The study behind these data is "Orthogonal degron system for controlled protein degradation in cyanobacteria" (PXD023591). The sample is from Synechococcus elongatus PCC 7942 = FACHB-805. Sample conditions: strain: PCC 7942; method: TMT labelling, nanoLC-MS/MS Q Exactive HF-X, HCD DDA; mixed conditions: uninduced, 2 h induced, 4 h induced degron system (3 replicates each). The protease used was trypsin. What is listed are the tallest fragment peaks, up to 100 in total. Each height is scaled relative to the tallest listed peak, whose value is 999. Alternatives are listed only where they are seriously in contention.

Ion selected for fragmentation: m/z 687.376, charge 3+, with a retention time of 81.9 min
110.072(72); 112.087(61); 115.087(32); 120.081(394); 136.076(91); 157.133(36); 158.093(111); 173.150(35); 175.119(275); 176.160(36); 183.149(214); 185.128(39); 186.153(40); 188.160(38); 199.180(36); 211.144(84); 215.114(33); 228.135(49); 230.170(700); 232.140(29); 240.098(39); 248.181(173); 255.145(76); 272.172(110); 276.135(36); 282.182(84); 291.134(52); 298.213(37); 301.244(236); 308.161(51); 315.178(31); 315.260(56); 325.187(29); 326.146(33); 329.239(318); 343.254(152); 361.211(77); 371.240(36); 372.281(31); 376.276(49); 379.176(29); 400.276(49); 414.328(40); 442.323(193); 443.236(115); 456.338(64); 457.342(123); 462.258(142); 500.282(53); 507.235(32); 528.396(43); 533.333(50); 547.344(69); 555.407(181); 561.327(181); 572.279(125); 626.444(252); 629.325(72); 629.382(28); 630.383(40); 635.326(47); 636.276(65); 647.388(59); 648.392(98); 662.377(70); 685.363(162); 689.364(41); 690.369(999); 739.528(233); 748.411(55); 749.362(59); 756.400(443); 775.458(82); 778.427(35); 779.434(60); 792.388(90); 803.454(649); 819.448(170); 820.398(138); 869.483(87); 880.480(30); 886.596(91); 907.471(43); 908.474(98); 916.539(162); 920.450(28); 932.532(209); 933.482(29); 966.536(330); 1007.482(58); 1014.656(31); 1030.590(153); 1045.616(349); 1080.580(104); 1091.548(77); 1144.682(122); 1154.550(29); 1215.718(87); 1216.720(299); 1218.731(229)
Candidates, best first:
  [TMT6plex]-MTVELINPIAIEQGM[Oxidation]R (prob. 98%)
Molecular formula: C86[13C]4H155N22[15N]O27S2 | Explained intensity: 45% | Protein match: Elongation factor Tu (tuf, P33171) | Position in protein: 374-389 | Neutral mass: 2059.106 Da | Order not fixed by the main ion series: N7-P8, G14-M15
Fragment annotation: 112.087 is immonium R-17 | 158.093 is y1-17 | 175.119 is y1 | 230.170 is intact tag | 282.182 is internal PIA | 298.213 is internal IAI | 315.178 is y3-64 | 325.187 is internal INP | 361.211 is b1 | 379.176 is y3 | 443.236 is y4-64 | 462.258 is b2 | 507.235 is y4 | 533.333 is a3 | 561.327 is b3 | 572.279 is y5-64 | 636.276 is y5 | 662.377 is a4 | 685.363 is y6-64 | 690.369 is b4 | 749.362 is y6 | 756.400 is y7-64 | 775.458 is a5 | 803.454 is b5 | 820.398 is y7 | 869.483 is y8-64 | 916.539 is b6 | 933.482 is y8 | 966.536 is y9-64 | 1080.580 is y10-64
Likely co-fragmented peptide: [TMT6plex]-GIFTMEFSQYEEVPR/3 at m/z 688.01, with 272.172 is y2 | 371.240 is y3 | 400.276 is b2 | 500.282 is y4 | 547.344 is b3 | 629.325 is y5 | 648.392 is b4 | 779.434 is b5 | 792.388 is y6 | 908.474 is b6 | 920.450 is y7 | 1007.482 is y8 | 1154.550 is y9